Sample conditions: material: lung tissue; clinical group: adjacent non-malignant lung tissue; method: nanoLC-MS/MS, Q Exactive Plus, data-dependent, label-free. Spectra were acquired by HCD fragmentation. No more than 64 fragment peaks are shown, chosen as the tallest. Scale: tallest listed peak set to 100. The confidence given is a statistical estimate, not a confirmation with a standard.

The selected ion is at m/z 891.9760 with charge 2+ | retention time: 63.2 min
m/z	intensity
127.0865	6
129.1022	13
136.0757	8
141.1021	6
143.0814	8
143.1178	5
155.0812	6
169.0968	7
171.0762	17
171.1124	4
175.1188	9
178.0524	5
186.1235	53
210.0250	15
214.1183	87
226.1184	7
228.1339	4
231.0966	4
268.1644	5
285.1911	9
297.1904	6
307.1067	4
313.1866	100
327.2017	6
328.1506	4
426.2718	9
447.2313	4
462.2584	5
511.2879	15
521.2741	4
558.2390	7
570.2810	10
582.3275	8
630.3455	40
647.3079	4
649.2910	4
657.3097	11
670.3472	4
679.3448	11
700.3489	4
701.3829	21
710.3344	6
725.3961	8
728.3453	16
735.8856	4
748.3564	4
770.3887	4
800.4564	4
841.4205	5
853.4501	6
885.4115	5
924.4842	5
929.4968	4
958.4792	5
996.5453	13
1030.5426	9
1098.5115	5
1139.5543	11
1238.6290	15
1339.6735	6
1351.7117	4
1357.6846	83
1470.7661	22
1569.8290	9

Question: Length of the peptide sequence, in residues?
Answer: Number of residues: 17.

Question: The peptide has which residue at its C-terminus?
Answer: Threonine, T.

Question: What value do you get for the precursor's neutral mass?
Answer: 1781.937 Da, from (m/z − 1.00728) × 2.

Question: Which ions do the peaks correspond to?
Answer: {"int. AP-CO": 141.1021, "int. VA-CO": 143.1178, "int. AP": 169.0968, "int. VA": 171.1124, "a2": 186.1235, "b2": 214.1183, "int. TE": 231.0966, "int. VAP": 268.1644, "a3": 285.1911, "int. PAK": 297.1904, "b3": 313.1866, "int. PTE": 328.1506, "b4": 426.2718, "y4": 462.2584, "int. PAKDV": 511.2879, "int. PTETE": 558.2390, "y6": 630.3455, "int. PTETEV": 657.3097, "y13-H2O²⁺": 670.3472, "y13²⁺": 679.3448, "y7": 701.3829, "b14²⁺": 725.3961, "y14²⁺": 735.8856, "y8": 800.4564, "y9": 929.4968, "y10": 1030.5426, "y13-H2O": 1339.6735, "y13": 1357.6846, "y14": 1470.7661, "y15": 1569.8290}

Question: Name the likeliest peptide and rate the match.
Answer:
#1 NVVLPTETEVAPAKDVT (secure, 99%)

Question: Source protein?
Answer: Microtubule-associated protein 4 (MAP4, P27816), residues 333 to 349.

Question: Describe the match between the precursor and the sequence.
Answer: -2.0 ppm, based on a calculated m/z of 891.9778.

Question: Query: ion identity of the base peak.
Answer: The ion observed at m/z 313.1866 is b3. It represents the first 3 residues (NVV), charge 1+.